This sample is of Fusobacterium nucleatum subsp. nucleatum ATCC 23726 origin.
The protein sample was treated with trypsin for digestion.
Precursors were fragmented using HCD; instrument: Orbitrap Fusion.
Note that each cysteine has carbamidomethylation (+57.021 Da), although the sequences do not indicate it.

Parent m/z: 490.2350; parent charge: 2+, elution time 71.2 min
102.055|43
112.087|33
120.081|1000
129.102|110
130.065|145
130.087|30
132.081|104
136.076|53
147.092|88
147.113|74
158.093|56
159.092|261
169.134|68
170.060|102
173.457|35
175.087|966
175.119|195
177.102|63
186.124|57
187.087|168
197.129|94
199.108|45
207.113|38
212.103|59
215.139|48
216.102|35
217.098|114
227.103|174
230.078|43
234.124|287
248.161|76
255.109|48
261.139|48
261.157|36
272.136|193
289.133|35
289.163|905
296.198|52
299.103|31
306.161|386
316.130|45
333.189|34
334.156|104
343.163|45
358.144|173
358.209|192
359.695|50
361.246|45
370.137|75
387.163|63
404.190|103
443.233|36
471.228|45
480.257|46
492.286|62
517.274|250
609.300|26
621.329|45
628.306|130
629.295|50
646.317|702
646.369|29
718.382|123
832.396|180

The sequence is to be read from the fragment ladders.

The neutral mass is 978.455 Da for the 2+ precursor at m/z 490.2350.

With water plus a proton (19.018) as the starting point, the y ladder from the C-terminus reads:
y1 175.119: +156.101 = R
y2 289.163: +114.044 = N
y3 404.190: +115.027 = D
y4 517.274: +113.084 = L/I
y5 646.317: +129.043 = E
y6 832.396: +186.079 = W
Delta (MH+ - last y): 147.07 = F

The peptide comes out as FWEIDNR, calculated mass 978.456 Da. The mass differences alone cannot distinguish L from I.

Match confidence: firm, 99%
Assignments: 102.055 (Imm-E) | 112.087 (Imm-R-NH3) | 120.081 (Imm-F) | 158.093 (y1-NH3) | 159.092 (Imm-W) | 175.119 (y1) | 230.078 (internal DN) | 272.136 (y2-NH3) | 289.163 (y2) | 306.161 (a2) | 316.130 (internal WE) | 334.156 (b2) | 343.163 (internal IDN) | 387.163 (y3-NH3) | 404.190 (y3) | 517.274 (y4) | 628.306 (y5-H2O) | 629.295 (y5-NH3) | 646.317 (y5) | 832.396 (y6)